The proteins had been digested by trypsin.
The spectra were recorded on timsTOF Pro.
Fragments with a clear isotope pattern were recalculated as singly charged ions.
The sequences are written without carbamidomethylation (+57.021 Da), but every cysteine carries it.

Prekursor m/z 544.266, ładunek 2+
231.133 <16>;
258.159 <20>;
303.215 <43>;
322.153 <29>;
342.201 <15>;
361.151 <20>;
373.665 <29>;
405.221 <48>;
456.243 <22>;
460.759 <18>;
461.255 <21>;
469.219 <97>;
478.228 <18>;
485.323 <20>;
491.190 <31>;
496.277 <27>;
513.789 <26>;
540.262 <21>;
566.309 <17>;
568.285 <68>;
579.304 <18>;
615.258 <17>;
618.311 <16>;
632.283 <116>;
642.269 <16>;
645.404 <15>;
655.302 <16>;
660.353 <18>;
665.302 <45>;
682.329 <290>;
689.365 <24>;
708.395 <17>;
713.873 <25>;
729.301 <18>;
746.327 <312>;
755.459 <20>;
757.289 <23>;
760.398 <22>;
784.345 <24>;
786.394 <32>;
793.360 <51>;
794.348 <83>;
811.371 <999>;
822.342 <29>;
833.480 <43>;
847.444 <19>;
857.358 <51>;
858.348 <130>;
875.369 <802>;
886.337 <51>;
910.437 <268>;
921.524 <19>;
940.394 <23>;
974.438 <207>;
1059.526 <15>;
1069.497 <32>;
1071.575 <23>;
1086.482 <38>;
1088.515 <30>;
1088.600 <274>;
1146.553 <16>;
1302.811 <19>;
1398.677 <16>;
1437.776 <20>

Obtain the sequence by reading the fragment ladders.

At charge 2+, a precursor m/z of 544.266 gives a neutral mass of 1086.517 Da.

y series read C-terminus first; origin at water plus a proton (19.018):
y2 322.153: +303.135 = a gap (could be M(+15.99) + R, in either order)
y3 469.219: +147.066 = F
y4 632.283: +163.064 = Y
y5 746.327: +114.044 = N
y6 875.369: +129.042 = E
y7 974.438: +99.069 = V
Between the last y ion and the whole peptide (MH+): 113.09 = L/I

Start at 1.007 (a proton) and follow the b series from the N-terminus:
b? 342.201: +341.194 = a gap, left open
b? 456.243: +114.042 = N

So far the sequence reads LVENYF[303.135 Da], with masses in place of the unread parts. Any L could be I.

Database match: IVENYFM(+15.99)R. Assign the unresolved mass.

M(+15.99)R weighs 303.137, for the gap of 303.135.
Its calculated mass is 1086.517 Da, and the precursor gives 1086.517.

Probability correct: 99%
Assignments: 322.153: y2 | 342.201: b3 | 373.665: y5 2+ | 405.221: y3-CH4SO | 456.243: b4 | 469.219: y3 | 568.285: y4-CH4SO | 615.258: y4-NH3 | 632.283: y4 | 682.329: y5-CH4SO | 729.301: y5-NH3 | 746.327: y5 | 811.371: y6-CH4SO | 857.358: y6-H2O | 858.348: y6-NH3 | 875.369: y6 | 910.437: y7-CH4SO | 974.438: y7